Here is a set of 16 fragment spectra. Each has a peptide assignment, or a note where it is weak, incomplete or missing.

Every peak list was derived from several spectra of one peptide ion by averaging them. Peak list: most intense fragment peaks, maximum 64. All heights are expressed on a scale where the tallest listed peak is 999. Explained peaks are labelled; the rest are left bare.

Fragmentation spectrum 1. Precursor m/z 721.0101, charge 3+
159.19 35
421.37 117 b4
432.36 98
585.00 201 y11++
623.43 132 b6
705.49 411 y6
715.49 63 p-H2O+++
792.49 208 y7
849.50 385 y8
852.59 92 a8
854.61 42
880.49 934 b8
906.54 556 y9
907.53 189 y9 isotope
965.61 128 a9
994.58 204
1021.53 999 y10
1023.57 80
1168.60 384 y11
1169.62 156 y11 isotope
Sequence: GLLHSDQELFN[Deamidated]GGSTDNTVR (90%)

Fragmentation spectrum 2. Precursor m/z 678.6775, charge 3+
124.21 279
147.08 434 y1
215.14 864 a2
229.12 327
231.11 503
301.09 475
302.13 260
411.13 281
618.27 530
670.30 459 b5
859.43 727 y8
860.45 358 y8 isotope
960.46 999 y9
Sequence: IEQWIDFAATEIDANIGK (60%); else something else (40%)

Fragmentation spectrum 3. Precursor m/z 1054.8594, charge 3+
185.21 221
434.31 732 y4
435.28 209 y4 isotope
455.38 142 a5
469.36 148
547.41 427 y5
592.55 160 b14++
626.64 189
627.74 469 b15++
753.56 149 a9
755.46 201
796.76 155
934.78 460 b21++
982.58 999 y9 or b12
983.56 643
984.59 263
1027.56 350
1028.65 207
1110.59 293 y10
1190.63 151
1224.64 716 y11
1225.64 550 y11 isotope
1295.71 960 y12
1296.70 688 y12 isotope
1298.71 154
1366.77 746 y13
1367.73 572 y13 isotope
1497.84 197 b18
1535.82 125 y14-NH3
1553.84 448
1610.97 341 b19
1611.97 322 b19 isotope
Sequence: KVPTGAGLGGGSSNAATALWAANQFAGC[Carbamidomethyl]IASEK (90%)

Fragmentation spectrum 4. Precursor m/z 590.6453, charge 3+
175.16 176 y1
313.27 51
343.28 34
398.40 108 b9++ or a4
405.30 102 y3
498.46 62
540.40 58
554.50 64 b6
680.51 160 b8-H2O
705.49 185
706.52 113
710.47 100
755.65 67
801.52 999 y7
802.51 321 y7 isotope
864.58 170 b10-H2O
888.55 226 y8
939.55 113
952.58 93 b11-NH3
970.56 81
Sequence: KLPSAGGSPSSPLDAVMR (90%)

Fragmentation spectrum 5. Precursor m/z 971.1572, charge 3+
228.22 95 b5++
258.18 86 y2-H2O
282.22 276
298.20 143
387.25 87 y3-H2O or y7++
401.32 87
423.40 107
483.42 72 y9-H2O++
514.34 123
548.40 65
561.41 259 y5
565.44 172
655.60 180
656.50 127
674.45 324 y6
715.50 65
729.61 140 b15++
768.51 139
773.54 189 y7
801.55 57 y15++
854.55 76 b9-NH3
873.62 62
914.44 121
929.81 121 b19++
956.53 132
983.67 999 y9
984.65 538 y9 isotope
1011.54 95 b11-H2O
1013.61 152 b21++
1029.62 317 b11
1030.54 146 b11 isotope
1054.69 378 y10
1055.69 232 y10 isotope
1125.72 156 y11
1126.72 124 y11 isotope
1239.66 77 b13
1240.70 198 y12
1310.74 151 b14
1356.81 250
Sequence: GDGKPAESESAPLAFVDDAAPLVIVGEEK (99%)

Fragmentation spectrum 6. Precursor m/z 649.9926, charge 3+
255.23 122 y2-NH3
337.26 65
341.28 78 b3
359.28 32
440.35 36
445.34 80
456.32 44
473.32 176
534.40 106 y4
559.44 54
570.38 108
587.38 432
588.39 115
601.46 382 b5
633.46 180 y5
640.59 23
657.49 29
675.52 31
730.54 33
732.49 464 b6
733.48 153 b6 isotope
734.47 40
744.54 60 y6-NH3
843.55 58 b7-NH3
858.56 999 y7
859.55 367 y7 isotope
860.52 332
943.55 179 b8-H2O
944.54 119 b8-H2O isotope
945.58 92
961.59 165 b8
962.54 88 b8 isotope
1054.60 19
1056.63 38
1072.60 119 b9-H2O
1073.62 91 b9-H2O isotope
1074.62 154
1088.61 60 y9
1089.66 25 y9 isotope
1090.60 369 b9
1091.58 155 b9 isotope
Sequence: KPDFLMQTEPQVFDPR (99%)

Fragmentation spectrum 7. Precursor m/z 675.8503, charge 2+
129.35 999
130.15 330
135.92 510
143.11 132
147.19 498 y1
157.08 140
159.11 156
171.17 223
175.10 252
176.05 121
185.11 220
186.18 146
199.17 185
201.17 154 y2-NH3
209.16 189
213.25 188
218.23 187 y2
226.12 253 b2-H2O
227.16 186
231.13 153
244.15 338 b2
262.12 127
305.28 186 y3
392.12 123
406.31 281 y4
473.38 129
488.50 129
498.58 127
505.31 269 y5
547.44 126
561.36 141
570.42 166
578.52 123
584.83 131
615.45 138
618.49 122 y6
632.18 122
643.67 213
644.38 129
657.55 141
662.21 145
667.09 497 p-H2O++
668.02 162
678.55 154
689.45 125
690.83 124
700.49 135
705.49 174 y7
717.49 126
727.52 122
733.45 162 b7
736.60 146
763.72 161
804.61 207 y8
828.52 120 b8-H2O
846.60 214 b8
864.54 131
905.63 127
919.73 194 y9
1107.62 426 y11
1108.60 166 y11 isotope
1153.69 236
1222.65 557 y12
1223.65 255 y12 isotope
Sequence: KN[Deamidated]GMDVSIVTSAK (99%)

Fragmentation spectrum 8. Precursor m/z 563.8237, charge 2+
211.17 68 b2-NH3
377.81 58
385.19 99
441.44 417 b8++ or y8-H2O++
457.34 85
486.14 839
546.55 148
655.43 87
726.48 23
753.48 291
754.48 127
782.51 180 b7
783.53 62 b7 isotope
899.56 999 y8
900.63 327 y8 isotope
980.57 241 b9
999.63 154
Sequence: KVTNMHAVVK (90%)

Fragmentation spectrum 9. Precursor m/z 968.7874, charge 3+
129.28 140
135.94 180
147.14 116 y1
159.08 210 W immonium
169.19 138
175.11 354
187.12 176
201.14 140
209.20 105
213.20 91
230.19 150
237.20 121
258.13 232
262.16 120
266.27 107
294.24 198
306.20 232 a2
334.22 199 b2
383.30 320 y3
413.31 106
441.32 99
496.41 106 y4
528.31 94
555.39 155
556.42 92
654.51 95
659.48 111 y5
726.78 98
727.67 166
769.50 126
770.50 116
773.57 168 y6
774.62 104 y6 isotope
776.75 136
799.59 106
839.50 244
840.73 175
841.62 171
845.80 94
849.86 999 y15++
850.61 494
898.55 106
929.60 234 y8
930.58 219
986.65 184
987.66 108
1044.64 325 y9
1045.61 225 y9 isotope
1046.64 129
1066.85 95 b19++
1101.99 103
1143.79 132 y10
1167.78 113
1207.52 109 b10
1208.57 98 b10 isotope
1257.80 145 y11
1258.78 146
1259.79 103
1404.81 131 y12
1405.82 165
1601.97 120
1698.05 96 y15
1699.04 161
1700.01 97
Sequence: FWNDDEAEEAPPVFNVDGVNYIHVK (99%)

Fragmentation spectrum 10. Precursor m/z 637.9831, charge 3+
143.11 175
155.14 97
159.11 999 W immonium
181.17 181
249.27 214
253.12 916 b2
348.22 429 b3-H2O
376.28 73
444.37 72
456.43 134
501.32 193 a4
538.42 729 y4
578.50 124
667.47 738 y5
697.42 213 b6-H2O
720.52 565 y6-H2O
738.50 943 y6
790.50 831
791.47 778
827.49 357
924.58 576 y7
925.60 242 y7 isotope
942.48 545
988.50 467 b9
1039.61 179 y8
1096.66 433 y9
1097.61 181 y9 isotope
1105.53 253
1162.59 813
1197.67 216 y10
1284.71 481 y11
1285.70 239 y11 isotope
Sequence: HDIYVSTGDWAEHLLR (99%)

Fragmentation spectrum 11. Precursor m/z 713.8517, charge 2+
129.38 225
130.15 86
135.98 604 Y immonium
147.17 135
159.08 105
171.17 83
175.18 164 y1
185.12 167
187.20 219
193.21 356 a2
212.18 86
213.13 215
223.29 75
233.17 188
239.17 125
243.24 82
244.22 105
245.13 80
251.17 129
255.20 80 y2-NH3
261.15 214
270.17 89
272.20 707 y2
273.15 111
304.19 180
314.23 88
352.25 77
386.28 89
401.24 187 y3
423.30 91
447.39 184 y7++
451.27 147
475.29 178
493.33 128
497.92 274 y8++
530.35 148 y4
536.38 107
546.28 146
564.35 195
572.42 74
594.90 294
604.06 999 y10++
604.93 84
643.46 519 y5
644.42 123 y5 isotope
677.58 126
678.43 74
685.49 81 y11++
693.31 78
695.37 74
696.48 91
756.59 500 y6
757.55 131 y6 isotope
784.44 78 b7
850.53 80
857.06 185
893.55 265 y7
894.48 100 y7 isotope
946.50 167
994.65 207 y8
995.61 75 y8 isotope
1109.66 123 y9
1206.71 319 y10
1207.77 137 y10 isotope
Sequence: GYPDTHLLEEPR (99%)

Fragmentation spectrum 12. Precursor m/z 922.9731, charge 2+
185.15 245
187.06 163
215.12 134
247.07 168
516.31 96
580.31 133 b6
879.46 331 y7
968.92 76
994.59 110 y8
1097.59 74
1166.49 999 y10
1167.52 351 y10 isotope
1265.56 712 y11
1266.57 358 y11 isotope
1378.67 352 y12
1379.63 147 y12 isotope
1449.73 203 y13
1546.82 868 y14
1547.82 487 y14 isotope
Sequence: GQIPALVDGDEVLFESR (90%)

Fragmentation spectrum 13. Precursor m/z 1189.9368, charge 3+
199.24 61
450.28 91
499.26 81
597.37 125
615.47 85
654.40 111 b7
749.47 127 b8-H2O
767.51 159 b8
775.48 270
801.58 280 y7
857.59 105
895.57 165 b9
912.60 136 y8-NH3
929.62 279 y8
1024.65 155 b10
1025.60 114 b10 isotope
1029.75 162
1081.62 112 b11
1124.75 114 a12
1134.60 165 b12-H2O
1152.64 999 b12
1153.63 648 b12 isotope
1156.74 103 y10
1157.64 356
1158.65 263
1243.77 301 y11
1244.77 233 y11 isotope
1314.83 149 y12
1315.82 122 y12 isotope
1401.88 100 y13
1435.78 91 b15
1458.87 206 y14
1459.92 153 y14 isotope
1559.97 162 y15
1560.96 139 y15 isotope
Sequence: HSGATISIQEGAPGEMTVEITGSASQVQTAQQLIK (90%)

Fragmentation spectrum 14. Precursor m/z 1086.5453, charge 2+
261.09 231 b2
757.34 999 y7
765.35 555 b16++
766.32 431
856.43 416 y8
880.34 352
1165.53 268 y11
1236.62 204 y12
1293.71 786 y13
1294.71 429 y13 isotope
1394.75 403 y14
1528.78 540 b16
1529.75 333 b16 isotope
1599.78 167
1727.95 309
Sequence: FLNAGAFGTGADGHVLPAEATR (90%)

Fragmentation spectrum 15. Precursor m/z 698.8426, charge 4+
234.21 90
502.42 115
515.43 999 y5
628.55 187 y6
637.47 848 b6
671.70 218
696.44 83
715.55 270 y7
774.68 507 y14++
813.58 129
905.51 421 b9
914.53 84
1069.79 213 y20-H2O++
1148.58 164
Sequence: GTVIHEPNGPQDTSQYEHSSIPATVK (60%); else something else (40%)

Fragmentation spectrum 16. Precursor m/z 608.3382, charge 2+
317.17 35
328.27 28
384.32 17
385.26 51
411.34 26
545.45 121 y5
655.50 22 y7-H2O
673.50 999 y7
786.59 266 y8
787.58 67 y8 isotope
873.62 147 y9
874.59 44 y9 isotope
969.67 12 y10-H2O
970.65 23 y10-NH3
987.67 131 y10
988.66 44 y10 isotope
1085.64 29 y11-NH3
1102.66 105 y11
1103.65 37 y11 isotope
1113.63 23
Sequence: IDNSIGASLIGR (99%)

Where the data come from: The analysed material came from Zea mays. Which fragmentation method? HCD. Fragment m/z values are accurate only to about 0.5.